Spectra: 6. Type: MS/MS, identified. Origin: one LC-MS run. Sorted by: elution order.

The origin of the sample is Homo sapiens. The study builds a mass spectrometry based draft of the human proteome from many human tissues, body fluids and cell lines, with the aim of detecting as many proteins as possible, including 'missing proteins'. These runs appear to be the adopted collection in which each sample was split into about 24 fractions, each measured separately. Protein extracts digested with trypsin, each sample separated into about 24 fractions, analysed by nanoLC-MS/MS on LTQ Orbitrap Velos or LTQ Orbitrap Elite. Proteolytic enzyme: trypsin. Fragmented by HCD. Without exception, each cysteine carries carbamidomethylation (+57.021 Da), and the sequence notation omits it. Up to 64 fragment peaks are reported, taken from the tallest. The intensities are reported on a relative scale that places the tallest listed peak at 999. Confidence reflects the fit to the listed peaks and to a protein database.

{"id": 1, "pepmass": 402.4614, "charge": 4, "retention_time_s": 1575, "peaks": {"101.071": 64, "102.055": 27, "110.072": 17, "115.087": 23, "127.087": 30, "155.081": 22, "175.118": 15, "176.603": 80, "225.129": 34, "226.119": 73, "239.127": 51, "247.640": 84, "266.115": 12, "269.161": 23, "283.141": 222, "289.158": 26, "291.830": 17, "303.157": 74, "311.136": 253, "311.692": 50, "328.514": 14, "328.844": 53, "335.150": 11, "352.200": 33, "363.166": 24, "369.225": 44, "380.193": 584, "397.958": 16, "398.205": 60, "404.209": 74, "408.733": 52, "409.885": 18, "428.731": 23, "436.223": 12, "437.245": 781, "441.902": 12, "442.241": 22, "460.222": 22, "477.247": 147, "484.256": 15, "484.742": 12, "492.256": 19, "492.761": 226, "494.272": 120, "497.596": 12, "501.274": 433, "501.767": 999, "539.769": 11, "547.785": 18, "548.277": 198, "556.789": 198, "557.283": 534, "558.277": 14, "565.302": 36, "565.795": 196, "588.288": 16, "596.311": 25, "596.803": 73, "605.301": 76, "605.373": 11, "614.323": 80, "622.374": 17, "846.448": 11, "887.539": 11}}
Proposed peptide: PQGPPQQ[+0.9840]GGHPRPPR (confidence 85%) or PQGPPQ[+0.9840]QGGHPRPPR (confidence 15%)
Positional isomers that this scan does not fully resolve.
Elemental formula: C69H107N25O20
Mass error: +2.5 ppm
Explained intensity: 66%
Ions assigned, assuming the first: {"y9++": 501.767, "y8++": 437.245, "b4": 380.193, "y10-NH3++": 557.283, "b3": 283.141, "y10++": 565.795, "b5": 477.247, "y3-NH3++": 176.603, "y11++": 614.323, "b6": 605.301, "b2": 226.119, "imm(Q)": 101.071, "precursor-NH3++++": 398.205, "y7++": 408.733, "y5++": 311.692, "y3": 369.225, "y3-NH3": 352.200, "GP-CO internal": 127.087, "b4-NH3": 363.166, "y8-NH3++": 428.731, "b5-NH3": 460.222, "GP internal": 155.081, "y12+++": 442.241, "y11+++": 409.885, "y8+++": 291.830, "imm(H)": 110.072, "y5": 622.374, "precursor-H2O++++": 397.958, "y1": 175.118, "b3-NH3": 266.115}

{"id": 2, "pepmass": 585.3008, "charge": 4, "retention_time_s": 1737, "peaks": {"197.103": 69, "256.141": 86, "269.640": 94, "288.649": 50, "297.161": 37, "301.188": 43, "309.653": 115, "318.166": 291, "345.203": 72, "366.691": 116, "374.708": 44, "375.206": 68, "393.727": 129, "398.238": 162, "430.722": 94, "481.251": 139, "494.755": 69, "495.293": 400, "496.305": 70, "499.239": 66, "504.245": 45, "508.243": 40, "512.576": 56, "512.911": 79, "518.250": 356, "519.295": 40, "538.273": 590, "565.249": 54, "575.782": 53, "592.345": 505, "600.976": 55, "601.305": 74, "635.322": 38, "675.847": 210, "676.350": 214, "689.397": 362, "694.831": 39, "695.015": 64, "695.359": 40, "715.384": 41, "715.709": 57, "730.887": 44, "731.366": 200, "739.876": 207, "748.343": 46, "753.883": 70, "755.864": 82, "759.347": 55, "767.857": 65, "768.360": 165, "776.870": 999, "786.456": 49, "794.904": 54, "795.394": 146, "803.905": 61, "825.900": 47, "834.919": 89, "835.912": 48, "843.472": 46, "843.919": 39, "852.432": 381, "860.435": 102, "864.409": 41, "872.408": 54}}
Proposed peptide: [+42.0106]-GRPQGPPQQGGHQQGPPPPPPGK (confidence 99%)
Elemental formula: C102H156N34O30
Mass error: +0.6 ppm
Explained intensity: 82%
Ions assigned: {"b15++": 776.870, "b5": 538.273, "y6": 592.345, "y5": 495.293, "y17++": 852.432, "y7": 689.397, "b15+++": 518.250, "b6++": 318.166, "y14++ isotope": 676.350, "y14++": 675.847, "y15++": 739.876, "b22+++": 731.366, "b15-NH3++": 768.360, "y4": 398.238, "y16-NH3++": 795.394, "b4": 481.251, "y8++": 393.727, "b7++": 366.691, "b6-NH3++": 309.653, "b8": 860.435, "b5++": 269.640, "b8++": 430.722, "b2": 256.141, "y18+++ isotope": 601.305, "y7++": 345.203, "b9++": 494.755, "b14+++": 499.239, "b15-H2O++": 767.857, "y21+++": 695.015, "y16++": 803.905, "y18+++": 600.976, "y8": 786.456, "y9": 843.472, "y3": 301.188, "y17-NH3++": 843.919, "b6": 635.322}

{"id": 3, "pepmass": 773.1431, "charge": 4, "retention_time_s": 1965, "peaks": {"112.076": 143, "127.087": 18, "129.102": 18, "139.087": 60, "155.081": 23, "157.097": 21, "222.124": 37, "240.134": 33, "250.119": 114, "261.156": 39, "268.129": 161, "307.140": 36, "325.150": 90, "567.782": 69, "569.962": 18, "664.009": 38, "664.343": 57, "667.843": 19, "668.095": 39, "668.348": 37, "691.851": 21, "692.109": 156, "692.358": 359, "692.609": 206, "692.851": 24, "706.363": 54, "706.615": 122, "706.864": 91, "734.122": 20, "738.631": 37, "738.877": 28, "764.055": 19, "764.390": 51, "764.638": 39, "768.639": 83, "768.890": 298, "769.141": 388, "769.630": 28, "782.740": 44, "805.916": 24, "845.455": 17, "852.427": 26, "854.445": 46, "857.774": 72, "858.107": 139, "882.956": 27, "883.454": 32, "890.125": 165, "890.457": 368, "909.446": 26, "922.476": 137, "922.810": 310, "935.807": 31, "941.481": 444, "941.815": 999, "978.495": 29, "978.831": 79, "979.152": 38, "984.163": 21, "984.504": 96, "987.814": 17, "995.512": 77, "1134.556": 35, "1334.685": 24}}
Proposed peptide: [+42.0106]-PQGPPPQGGNKPQGPPPPGKPQGPPPQGDNK (confidence 90%)
Elemental formula: C136H209N41O42
Mass error: -1.5 ppm
Explained intensity: 87%
Ions assigned: {"y29+++ isotope": 941.815, "y29+++": 941.481, "precursor-NH3++++ isotope": 769.141, "y27+++ isotope": 890.457, "y28++++ isotope": 692.358, "y28+++ isotope": 922.810, "precursor-NH3++++": 768.890, "y28++++ 2nd isotope": 692.609, "y27+++": 890.125, "b2": 268.129, "y28++++": 692.109, "a1": 112.076, "y26+++ isotope": 858.107, "y28+++": 922.476, "y29++++ isotope": 706.615, "b2-H2O": 250.119, "y29++++ 2nd isotope": 706.864, "b3": 325.150, "precursor-H2O++++": 768.639, "y20++": 995.512, "y26+++": 857.774, "y11++": 567.782, "y20+++ isotope": 664.343, "y29++++": 706.363, "y17++": 854.445, "y24+++": 782.740, "y2": 261.156, "y20+++": 664.009, "b3-H2O": 307.140, "y11": 1134.556, "a2": 240.134, "y18++ isotope": 883.454, "y18++": 882.956, "y8": 852.427, "y9": 909.446, "y16++": 805.916, "y27++": 1334.685, "b14++": 691.851, "y30+++": 984.163, "y17+++": 569.962, "y1-H2O": 129.102}

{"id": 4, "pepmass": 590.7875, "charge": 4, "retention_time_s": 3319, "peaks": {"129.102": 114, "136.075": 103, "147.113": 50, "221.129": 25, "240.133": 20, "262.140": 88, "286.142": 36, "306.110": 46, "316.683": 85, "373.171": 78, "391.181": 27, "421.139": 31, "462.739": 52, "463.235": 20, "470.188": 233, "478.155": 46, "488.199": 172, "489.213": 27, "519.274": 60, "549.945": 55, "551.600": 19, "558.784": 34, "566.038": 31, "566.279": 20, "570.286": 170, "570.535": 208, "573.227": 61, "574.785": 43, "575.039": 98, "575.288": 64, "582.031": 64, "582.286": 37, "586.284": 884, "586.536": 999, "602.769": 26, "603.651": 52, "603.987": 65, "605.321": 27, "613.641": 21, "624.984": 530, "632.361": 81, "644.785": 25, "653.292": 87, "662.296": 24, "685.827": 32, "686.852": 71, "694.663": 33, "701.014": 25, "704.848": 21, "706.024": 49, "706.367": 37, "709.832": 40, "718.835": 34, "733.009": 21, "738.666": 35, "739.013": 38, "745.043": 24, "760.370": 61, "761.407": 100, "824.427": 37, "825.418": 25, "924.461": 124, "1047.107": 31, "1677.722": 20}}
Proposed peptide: EDKDPQKM[+15.9949]YATIYELKEDK (confidence 99%)
Elemental formula: C103H162N24O37S
Mass error: -1.9 ppm
Explained intensity: 76%
Ions assigned: {"precursor-NH3++++": 586.536, "precursor-H2O++++": 586.284, "y15+++": 624.984, "b4-H2O": 470.188, "b4": 488.199, "y7": 924.461, "y1-H2O": 129.102, "imm(Y)": 136.075, "y6": 761.407, "precursor-CH4SO++++ isotope": 575.039, "y2": 262.140, "b11-H2O++": 653.292, "y5++": 316.683, "y5": 632.361, "b3": 373.171, "y11++": 686.852, "precursor-CH4SO++++ 2nd isotope": 575.288, "y12++": 760.370, "y4": 519.274, "y13+++": 549.945, "y7++": 462.739, "y1": 147.113, "y17+++": 706.024, "precursor-CH4SO++++": 574.785, "b12-H2O++": 709.832, "y13++": 824.427, "b12++": 718.835, "y3": 391.181, "y10++": 605.321, "b10-H2O++": 602.769, "b11++": 662.296}

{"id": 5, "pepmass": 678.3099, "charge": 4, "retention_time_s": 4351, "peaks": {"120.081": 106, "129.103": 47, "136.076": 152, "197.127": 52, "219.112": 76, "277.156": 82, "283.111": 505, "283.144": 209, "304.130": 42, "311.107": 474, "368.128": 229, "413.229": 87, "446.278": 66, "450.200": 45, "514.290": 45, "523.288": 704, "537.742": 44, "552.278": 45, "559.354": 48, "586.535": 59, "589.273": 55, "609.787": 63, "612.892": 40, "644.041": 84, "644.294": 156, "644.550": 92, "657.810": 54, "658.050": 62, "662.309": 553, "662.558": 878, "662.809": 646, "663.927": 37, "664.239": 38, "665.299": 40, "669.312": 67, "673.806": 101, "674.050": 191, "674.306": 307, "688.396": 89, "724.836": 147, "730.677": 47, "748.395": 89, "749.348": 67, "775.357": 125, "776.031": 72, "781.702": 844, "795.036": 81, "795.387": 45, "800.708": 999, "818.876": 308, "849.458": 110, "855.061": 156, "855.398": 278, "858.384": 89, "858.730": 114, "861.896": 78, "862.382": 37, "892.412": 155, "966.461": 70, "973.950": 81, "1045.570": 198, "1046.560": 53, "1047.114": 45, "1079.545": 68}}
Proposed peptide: M[+15.9949]YGPGGGKYFSTTEDYDHEITGLR (confidence 99%)
Elemental formula: C119H172N30O41S
Mass error: +3.2 ppm
Explained intensity: 71%
Ions assigned: {"y22+++": 800.708, "precursor-CH4SO++++ isotope": 662.558, "y21+++": 781.702, "precursor-CH4SO++++ 2nd isotope": 662.809, "precursor-CH4SO++++": 662.309, "a2": 283.111, "b2": 311.107, "y14++": 818.876, "y11++": 674.306, "y23+++ isotope": 855.398, "b3": 368.128, "precursor-NH3++++": 674.050, "y23+++": 855.061, "y15++": 892.412, "imm(Y)": 136.076, "y12++": 724.836, "y13++": 775.357, "imm(F)": 120.081, "precursor-H2O++++": 673.806, "y6": 688.396, "y7++": 413.229, "y16++": 973.950, "y20+++": 749.348, "y4": 446.278, "y10++": 609.787, "y5": 559.354, "y9++": 552.278, "b10++": 537.742, "b3-CH4SO": 304.130, "y11-H2O++": 665.299}

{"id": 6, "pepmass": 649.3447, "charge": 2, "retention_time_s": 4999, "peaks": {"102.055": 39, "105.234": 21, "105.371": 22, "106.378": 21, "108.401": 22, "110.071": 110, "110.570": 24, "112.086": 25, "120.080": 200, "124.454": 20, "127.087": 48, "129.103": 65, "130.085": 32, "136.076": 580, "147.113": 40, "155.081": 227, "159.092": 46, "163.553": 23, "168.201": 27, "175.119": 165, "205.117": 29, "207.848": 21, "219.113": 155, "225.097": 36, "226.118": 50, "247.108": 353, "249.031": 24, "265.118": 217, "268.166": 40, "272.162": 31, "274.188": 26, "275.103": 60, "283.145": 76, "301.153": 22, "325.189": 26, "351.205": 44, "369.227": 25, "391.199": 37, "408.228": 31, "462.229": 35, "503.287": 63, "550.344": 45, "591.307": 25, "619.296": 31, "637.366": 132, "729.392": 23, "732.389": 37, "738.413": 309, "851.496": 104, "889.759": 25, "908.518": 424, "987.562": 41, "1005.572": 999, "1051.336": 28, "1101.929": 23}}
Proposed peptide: [+42.0106]-SYPGLTSYLVR (confidence 99%)
Elemental formula: C60H92N14O18
Mass error: +2.7 ppm
Explained intensity: 65%
Ions assigned: {"y9": 1005.572, "imm(Y)": 136.076, "y8": 908.518, "y6": 738.413, "PG internal": 155.081, "a2": 265.118, "y1": 175.119, "y5": 637.366, "y7": 851.496, "y9++": 503.287, "b2-H2O": 275.103, "PG-CO internal": 127.087, "y9-H2O": 987.562, "PGL internal": 268.166, "a1": 102.055, "GLT internal": 272.162, "y2": 274.188, "imm(R-NH3)": 112.086}